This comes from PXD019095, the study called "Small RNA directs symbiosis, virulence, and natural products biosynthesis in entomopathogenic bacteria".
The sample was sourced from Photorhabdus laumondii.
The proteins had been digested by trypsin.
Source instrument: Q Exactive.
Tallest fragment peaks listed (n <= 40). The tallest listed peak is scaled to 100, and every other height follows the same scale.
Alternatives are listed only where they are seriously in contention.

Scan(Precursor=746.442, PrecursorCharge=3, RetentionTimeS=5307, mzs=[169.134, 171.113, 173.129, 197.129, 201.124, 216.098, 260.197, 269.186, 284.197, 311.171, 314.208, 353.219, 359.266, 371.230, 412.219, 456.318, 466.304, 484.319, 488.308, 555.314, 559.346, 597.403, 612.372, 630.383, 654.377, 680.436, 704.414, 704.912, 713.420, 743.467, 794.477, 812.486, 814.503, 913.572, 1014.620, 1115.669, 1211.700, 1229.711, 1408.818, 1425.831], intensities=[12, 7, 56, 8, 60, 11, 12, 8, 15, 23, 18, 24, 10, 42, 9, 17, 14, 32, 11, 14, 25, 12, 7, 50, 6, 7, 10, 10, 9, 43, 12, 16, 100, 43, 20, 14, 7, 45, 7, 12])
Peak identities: y2 +LK = 260.197, y3 +V = 359.266, y4 +E = 488.308, y5 +A = 559.346, y6 +A = 630.383, y7 +I = 743.467, y8 +A = 814.503, y9 +V = 913.572, y10 +T = 1014.620, y11 +T = 1115.669, y12 +N = 1229.711, y14 +PV = 1425.831, y14++ = 713.420, b2 +SL = 201.124, b3 +I = 314.208, b4 +G = 371.230, b6 +II = 597.403, b8 +TN = 812.486, y6-H2O = 612.372, y12-H2O = 1211.700, y14-NH3 = 1408.818, y14-H2O++ = 704.414, y14-NH3++ = 704.912, b4-H2O = 353.219, b5-H2O = 466.304, b7-H2O = 680.436, b8-H2O = 794.477, a2 = 173.129, internal PV-CO = 169.134, internal IG = 171.113, internal PV = 197.129, internal TN = 216.098, internal LIG = 284.197, internal NPV = 311.171, internal TNPV = 412.219
Interpretation: SLIGIITNPVNTTVAIAAEVLK
How sure: very strong
Modified residues: none | Molecular formula: C101H177N25O31 | Backbone bonds with an ion: 16 of 21 | Organism: Photorhabdus laumondii | Measured neutral mass: 2236.304 Da | Residues the ladder does not order: S1-L2, T7-N8, P9-V10, L21-K22